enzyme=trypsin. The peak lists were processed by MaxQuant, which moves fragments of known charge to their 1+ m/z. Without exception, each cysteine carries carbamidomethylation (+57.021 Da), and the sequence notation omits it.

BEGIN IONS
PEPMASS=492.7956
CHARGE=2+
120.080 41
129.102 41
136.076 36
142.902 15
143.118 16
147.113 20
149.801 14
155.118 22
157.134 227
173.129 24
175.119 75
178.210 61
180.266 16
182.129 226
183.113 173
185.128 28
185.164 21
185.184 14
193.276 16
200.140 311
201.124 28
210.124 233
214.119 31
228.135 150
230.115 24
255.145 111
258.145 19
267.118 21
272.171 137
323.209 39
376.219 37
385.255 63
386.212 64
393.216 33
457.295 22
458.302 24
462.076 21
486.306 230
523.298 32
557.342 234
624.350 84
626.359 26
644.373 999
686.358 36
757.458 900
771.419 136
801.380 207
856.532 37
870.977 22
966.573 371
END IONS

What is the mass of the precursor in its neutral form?
983.577 Da, which is the difference m/z − 1.00728 multiplied by 2.

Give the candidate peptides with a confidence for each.
QVISATIPR (almost certain, 99%)

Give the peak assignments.
int IS-CO (173.129), y1 (175.119), int IS-H2O (183.113), a2 (200.140), int IS (201.124), b2-H2O (210.124), b2 (228.135), y2-NH3 (255.145), y2 (272.171), b3-H2O (323.209), y3 (385.255), y4 (486.306), y5 (557.342), y6-H2O (626.359), y6 (644.373), y7 (757.458), y8 (856.532)

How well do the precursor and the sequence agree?
The calculated m/z is 492.7955, so the error is +0.3 ppm.

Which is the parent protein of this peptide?
ATP synthase mitochondrial F1 complex assembly factor 1 (LOC113493148, A0A7E5VET1, Trichoplusia ni), residues 57 to 65.